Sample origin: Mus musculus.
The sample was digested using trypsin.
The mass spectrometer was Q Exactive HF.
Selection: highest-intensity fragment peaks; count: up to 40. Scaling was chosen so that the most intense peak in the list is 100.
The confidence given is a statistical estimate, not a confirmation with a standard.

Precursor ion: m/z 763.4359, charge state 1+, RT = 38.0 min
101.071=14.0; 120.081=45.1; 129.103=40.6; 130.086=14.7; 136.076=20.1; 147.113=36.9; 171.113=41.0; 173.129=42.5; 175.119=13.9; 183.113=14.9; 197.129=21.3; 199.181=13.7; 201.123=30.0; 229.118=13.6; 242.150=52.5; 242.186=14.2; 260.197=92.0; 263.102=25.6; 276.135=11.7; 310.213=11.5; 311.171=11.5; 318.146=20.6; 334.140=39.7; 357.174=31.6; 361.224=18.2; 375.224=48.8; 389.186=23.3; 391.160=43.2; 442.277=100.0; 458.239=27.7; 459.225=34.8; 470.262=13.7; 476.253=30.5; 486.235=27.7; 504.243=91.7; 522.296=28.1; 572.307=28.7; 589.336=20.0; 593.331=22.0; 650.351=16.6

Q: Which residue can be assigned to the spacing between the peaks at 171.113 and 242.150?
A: With a residue mass of 71.037, alanine (A) matches the gap of 71.037.

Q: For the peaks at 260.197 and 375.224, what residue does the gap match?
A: Here the gap is 115.027, a match for aspartate (D) with its residue mass of 115.027.

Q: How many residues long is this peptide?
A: Residues: 7.

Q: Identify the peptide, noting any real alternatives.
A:
#1 LGAFDLK (firm)

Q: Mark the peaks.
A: 260.20 y2, 504.24 b5, 242.15 b3, 375.22 y3, 120.08 immonium F, 391.16 GAFD internal, 171.11 b2, 129.10 y1-18, 334.14 AFD internal, 147.11 y1, 476.25 a5, 201.12 DL-28 internal, 522.30 y4, 486.24 b5-18, 263.10 FD internal, 593.33 y5, 650.35 y6, 242.19 y2-18, 229.12 DL internal, 276.14 GAF internal

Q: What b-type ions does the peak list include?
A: b2, b3 and b5.

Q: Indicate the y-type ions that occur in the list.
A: y1, y2, y3, y4, y5 and y6.

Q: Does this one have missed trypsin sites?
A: Zero.